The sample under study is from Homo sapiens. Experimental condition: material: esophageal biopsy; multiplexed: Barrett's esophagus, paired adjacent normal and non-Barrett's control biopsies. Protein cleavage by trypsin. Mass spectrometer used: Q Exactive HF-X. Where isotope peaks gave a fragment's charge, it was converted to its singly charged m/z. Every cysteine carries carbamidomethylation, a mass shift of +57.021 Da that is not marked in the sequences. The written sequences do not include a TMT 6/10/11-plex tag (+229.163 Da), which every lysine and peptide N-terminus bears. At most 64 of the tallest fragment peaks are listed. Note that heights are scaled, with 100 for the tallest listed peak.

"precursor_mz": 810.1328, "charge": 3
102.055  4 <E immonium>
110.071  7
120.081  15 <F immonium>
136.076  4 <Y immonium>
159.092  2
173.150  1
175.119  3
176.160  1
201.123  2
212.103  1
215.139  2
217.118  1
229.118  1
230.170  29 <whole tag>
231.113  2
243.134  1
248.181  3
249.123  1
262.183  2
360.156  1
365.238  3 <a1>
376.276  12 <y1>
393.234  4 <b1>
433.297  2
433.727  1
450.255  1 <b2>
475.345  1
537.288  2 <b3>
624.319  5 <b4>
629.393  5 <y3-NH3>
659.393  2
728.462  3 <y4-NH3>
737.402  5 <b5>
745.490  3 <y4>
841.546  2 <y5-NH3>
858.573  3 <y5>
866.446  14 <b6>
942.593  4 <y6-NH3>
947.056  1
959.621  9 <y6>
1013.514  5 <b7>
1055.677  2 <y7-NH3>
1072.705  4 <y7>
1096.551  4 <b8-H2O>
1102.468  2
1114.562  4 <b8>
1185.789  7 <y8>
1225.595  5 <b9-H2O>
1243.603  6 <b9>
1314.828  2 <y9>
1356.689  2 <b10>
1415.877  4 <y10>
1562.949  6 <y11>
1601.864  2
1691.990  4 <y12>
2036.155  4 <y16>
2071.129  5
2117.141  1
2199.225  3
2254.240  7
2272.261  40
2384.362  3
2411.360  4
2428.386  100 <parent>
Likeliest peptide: YGSSLEFTELLTLVNRK
Posterior probability: 99%
Modifications: only the fixed ones
Formula: C105[13C]8H184N24[15N]2O32
Mass error: -0.5 ppm
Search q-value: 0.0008
Organism: Homo sapiens
Residues the ladder does not order: V14-R16